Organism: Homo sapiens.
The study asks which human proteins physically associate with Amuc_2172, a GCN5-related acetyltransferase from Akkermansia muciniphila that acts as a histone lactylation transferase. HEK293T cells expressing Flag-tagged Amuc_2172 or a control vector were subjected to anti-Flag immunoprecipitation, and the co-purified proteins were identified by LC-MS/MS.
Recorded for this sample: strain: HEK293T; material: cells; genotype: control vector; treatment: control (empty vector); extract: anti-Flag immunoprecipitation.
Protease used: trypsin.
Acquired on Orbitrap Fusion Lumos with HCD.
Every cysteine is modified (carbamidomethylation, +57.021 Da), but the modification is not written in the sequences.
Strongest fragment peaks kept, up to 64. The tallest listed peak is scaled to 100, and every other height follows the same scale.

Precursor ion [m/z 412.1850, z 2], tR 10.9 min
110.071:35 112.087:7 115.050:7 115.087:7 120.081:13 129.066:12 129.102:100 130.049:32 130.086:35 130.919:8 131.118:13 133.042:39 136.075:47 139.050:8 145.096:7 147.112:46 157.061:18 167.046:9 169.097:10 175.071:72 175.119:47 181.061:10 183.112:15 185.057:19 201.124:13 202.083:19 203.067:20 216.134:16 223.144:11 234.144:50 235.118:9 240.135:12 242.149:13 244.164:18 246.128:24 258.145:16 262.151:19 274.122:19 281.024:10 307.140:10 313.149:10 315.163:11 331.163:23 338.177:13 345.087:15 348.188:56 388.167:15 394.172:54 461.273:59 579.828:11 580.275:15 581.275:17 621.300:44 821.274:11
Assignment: DSCLNSK, probability 0.99
Molecular formula: C31H54N10O14S | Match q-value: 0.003 | Protein match: G2 and S phase-expressed protein 1 (GTSE1, Q9NYZ3) | Protein positions: 453-459 | Protein's organism: Homo sapiens | Residues the ladder does not order: D1-S2
Ion assignments: {"y1 +K": 147.112, "y2 +S": 234.144, "y3 +N": 348.188, "y4 +L": 461.273, "y5 +C": 621.300, "b2 +DS": 203.067, "y1-18": 129.102, "y1-17": 130.086, "y2-18": 216.134, "y3-17": 331.163, "b2-18": 185.057, "b3-18": 345.087, "a2": 175.071, "int CLN": 388.167, "imm(C(cam))": 133.042}